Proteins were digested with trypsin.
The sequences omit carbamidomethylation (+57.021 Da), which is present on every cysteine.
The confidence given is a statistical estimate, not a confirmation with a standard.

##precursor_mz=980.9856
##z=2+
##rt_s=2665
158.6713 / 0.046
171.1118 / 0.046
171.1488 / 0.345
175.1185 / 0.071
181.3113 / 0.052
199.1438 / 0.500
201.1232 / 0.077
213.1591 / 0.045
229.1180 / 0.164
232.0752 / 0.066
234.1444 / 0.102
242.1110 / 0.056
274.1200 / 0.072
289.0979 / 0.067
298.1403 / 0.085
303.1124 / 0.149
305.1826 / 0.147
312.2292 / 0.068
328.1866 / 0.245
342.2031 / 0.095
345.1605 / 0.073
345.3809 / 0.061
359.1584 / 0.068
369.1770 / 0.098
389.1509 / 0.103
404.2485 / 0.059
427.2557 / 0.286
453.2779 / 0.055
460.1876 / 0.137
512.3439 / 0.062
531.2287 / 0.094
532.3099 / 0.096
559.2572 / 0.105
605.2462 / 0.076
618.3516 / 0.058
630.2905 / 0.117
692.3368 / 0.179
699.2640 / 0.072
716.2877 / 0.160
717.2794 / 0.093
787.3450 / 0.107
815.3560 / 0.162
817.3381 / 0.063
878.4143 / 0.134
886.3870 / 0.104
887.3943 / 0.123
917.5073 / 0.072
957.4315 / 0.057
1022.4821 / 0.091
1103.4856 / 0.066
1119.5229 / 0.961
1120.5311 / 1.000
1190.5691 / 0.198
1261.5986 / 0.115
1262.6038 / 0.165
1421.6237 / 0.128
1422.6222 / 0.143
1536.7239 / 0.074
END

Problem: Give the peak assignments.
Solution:
mz,ion
234.1444,y2
305.1826,y3
404.2485,y4
532.3099,y5
692.3368,y6
878.4143,y7
1022.4821,y9
1119.5229,y10
1190.5691,y11
1261.5986,y12
1421.6237,y13
199.1438,b2
312.2292,b3
427.2557,b4
171.1488,a2
171.1118,internal VA
201.1232,internal ID-CO
213.1591,internal VI
229.1180,internal ID
232.0752,internal CA
242.1110,internal PGS
274.1200,internal LC
289.0979,internal CQ
303.1124,internal CAA
328.1866,internal VID
342.2031,internal IDL
345.1605,internal LCA
389.1509,internal DLC
460.1876,internal DLCA
1120.5311,y10+i
1262.6038,y12+i
1422.6222,y13+i

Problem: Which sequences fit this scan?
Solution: VVIDLCAAPGSWCQVASK (99%)

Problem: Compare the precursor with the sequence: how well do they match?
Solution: That is an error of +1.0 ppm, since the calculated m/z is 980.9846.

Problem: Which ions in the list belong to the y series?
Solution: y2, y3, y4, y5, y6, y7, y9, y10, y11, y12 and y13.

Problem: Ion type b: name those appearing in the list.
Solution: b2, b3 and b4.

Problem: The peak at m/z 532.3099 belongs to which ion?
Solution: At m/z 532.3099: y5, corresponding to the last 5 residues (QVASK), charge 1+.